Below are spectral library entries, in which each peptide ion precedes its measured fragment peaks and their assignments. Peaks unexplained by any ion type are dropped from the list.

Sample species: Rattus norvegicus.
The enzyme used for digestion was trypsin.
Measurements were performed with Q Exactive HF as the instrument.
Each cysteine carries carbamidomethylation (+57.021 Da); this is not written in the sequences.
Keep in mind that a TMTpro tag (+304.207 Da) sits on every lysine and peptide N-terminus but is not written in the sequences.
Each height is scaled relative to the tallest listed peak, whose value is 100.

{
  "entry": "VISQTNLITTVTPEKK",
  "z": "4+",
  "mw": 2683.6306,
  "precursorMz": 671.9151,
  "mzs": [216.098, 305.214, 404.283, 451.320, 517.367, 586.388, 604.399, 714.447, 732.457, 815.495, 833.505, 883.622, 947.548, 1060.632, 1109.717, 1210.765, 1309.833, 1410.881, 1493.918, 1511.928, 1625.012],
  "intensities": [13, 10, 31, 20, 49, 15, 20, 16, 41, 39, 27, 9, 51, 60, 100, 62, 19, 15, 7, 43, 11],
  "assignment": ["internal SQ", "tag ion", "b1", "y1", "b2", "b3-H2O", "b3", "b4-H2O", "b4", "b5-H2O", "b5", "y2", "b6", "b7", "y4", "y5", "y6", "y7", "y8-H2O", "y8", "y9"]
}
ID confidence: 99%

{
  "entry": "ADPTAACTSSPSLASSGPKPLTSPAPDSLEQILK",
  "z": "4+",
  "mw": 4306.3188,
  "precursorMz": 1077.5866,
  "mzs": [451.320, 491.279, 564.404, 670.305, 677.488, 689.379, 742.405, 760.416, 805.547, 831.453, 934.589, 991.484, 1092.532, 1134.705, 1161.553, 1179.562, 1248.585, 1266.596, 1346.787, 1514.875, 1601.909, 1634.800, 1913.090, 2367.250, 2395.242, 2442.448, 2499.468, 2586.507, 2605.382, 2673.536, 2706.427, 2744.574, 2775.450, 2793.458, 2961.548, 3041.740],
  "intensities": [61, 45, 100, 12, 35, 18, 26, 37, 24, 69, 23, 27, 19, 9, 16, 19, 31, 44, 41, 34, 12, 9, 15, 11, 47, 24, 24, 11, 18, 18, 14, 14, 12, 14, 21, 27],
  "assignment": ["y1", "b2", "y2", "internal PDSLEQ", "y3", "b4", "b5-H2O", "b5", "y4", "b6", "y5", "b7", "b8", "y7", "b9-H2O", "b9", "b10-H2O", "b10", "y9", "y11", "y12", "b14", "y15", "a19", "b19", "y17", "y18", "y19", "b21", "y20", "b22", "y21", "b23-H2O", "b23", "b25", "y24"]
}
ID confidence: 99%

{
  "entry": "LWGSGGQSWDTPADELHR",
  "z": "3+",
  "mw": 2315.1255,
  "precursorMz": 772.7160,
  "mzs": [110.071, 159.092, 175.119, 305.215, 418.299, 554.305, 604.378, 661.400, 669.332, 740.370, 805.453, 837.422, 862.474, 938.469, 990.534, 1035.485, 1053.496, 1059.553, 1077.566, 1221.556, 1239.576, 1326.606],
  "intensities": [10, 34, 14, 10, 30, 14, 15, 14, 9, 11, 16, 100, 23, 37, 26, 8, 45, 14, 31, 11, 16, 14],
  "assignment": ["immonium H", "immonium W", "y1", "tag ion", "b1", "y4", "b2", "b3", "y5", "y6", "b5", "y7", "b6", "y8", "b7", "y9-H2O", "y9", "b8-H2O", "b8", "y10-H2O", "y10", "y11"]
}
ID confidence: 99%

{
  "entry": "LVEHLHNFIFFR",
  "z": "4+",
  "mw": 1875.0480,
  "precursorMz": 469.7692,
  "mzs": [110.071, 120.081, 175.119, 251.150, 252.109, 305.161, 305.214, 322.187, 418.298, 452.229, 517.366, 582.339, 646.409, 729.408, 755.475, 783.468, 843.451, 868.556, 896.552, 980.510, 1005.616, 1033.613, 1119.659, 1147.653, 1266.727, 1294.722],
  "intensities": [91, 100, 30, 9, 11, 14, 17, 21, 46, 9, 68, 42, 37, 14, 10, 70, 16, 9, 49, 22, 41, 41, 17, 71, 20, 16],
  "assignment": ["immonium H", "immonium F", "y1", "internal HL", "internal HN", "y2-NH3", "tag ion", "y2", "b1", "y3-NH3", "b2", "y4", "b3", "y5", "a4", "b4", "y6", "a5", "b5", "y7", "a6", "b6", "a7", "b7", "a8", "b8"]
}
ID confidence: 99%